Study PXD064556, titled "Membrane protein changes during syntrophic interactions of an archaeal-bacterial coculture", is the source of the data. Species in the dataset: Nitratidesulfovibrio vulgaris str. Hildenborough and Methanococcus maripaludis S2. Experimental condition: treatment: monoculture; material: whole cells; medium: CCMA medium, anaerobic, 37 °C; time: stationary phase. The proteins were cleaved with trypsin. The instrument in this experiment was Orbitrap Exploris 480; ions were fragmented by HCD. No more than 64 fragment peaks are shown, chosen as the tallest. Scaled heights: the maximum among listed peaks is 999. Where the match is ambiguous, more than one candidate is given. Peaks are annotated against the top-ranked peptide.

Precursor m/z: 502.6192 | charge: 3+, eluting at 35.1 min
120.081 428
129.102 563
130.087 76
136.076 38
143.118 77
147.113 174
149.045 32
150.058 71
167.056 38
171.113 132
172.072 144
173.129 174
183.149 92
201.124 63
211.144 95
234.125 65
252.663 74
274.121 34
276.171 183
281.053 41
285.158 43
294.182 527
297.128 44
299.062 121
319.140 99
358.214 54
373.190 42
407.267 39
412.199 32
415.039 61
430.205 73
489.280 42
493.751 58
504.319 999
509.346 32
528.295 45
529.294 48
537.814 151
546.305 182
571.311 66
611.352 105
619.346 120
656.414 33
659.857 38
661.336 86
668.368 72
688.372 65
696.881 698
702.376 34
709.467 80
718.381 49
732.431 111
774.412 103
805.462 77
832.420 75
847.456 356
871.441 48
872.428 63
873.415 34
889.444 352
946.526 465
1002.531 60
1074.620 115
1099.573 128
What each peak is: 120.08 = Imm-F; 129.10 = y1-H2O; 130.09 = y1-NH3; 143.12 = a2; 147.11 = y1; 171.11 = b2; 172.07 = GN internal; 183.15 = PI-CO internal; 211.14 = PI internal; 252.66 = y4++; 276.17 = y2-H2O; 285.16 = b3; 294.18 = y2; 319.14 = GNF internal; 358.21 = PIF internal; 407.27 = y3; 489.28 = NFKV internal; 504.32 = y4; 537.81 = y9++; 611.35 = y10++; 619.35 = y5; 659.86 = y11-NH3++; 668.37 = y11++; 688.37 = y12-NH3++; 696.88 = y12++; 732.43 = y6; 774.41 = b7; 847.46 = y7; 946.53 = y8; 1002.53 = b9; 1074.62 = y9; 1099.57 = b10
Candidate: IGNFKVDLDPIFK, 99%
Mods: none
Chemical formula: C72H112N16O19
Calculated mass: 1504.8290 Da
Share of listed intensity explained: 74%
Backbone bonds with an ion: 12 of 12
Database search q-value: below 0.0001
Protein match: DUF2193 domain-containing protein (MMP0961, Q6LYM9)
Location: 403-415
Species: Methanococcus maripaludis
Residues the ladder does not order: none